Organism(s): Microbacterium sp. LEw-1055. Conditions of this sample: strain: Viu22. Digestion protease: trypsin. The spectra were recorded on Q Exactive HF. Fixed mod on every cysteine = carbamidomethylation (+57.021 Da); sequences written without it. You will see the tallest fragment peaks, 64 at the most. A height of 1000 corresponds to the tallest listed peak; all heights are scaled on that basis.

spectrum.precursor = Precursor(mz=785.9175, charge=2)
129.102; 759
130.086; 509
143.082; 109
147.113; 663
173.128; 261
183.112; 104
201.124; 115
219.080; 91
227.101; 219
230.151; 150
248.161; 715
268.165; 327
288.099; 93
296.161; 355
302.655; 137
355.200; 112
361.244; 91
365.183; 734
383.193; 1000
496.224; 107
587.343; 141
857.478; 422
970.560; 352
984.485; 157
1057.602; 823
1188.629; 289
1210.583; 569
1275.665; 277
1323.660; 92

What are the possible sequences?
(pyro)-QAISMSINRPEITK (confidence 99%)

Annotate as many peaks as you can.
147.113	y(1)
248.161	y(2)
361.244	y(3)
587.343	y(5)
857.478	y(7)
970.560	y(8)
1057.602	y(9)
1188.629	y(10)
1275.665	y(11)
296.161	b(3)
383.193	b(4)
984.485	b(9)
1210.583	b(11)
1323.660	b(12)
129.102	y(1)-H2O
130.086	y(1)-NH3
230.151	y(2)-H2O
365.183	b(4)-H2O
496.224	b(5)-H2O
268.165	a(3)
355.200	a(4)
173.128	internal-IS-CO
183.112	internal-IS-H2O
201.124	internal-IS
219.080	internal-SM
227.101	internal-PE

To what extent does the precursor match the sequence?
Compared with the calculated m/z (785.9165), the error amounts to +1.3 ppm.